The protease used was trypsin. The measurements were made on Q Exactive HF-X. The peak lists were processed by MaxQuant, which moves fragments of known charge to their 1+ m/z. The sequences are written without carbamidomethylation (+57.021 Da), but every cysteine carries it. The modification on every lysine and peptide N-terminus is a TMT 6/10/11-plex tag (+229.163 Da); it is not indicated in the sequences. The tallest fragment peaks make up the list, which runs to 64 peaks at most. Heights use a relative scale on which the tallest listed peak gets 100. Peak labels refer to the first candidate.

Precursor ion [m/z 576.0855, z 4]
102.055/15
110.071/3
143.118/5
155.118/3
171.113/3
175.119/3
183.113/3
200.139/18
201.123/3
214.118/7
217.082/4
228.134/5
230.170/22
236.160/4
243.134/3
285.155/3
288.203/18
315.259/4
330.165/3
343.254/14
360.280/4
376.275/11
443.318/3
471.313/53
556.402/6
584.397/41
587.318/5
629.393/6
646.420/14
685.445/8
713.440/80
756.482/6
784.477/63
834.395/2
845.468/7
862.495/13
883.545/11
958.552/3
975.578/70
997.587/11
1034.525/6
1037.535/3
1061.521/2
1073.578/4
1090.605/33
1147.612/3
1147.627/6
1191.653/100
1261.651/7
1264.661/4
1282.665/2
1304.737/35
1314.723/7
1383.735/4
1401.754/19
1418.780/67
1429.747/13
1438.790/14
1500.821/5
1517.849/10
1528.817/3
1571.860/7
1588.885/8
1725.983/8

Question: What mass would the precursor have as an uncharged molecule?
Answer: Take the m/z, subtract 1.00728, multiply what remains by 4, and you get 2300.313 Da.

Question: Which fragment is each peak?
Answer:
mz,ion
1191.65,y8
713.44,b4
975.58,y6
1418.78,y10
784.48,b5
471.31,b2
584.40,b3
1304.74,y9
1090.61,y7
230.17,tag ion
1401.75,y10-NH3
200.14,int(NI-CO)
102.06,E immonium
343.25,b1
646.42,y3
862.50,y5
997.59,b7
883.55,b6
376.28,y1
1517.85,y11
1588.89,y12
685.45,a4
845.47,y5-NH3
214.12,int(VN)
1571.86,y12-NH3
556.40,a3
629.39,y3-NH3
756.48,a5
143.12,int(AV-CO)
1500.82,y11-NH3
228.13,int(NI)
315.26,a1
217.08,int(TD)
1073.58,y7-NH3
958.55,y6-NH3
243.13,int(LE)
285.16,int(AVN)
183.11,int(LS-H2O)
443.32,a2
171.11,int(AV)
201.12,int(LS)
330.17,int(ITD)

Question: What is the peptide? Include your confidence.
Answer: LQLEAVNITDLSENRK
Reliability: 99%

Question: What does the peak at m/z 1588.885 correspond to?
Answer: Ion: y12. m/z: 1588.885. Corresponds to the last 12 residues (AVNITDLSENRK), charge 1+.

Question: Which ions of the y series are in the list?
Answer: y1, y3, y5, y6, y7, y8, y9, y10, y11 and y12.

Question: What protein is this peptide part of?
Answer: Interleukin-1 receptor antagonist protein (IL1RN, P18510), residues 103 to 118.

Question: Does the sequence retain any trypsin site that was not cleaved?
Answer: 1 in total, after R15.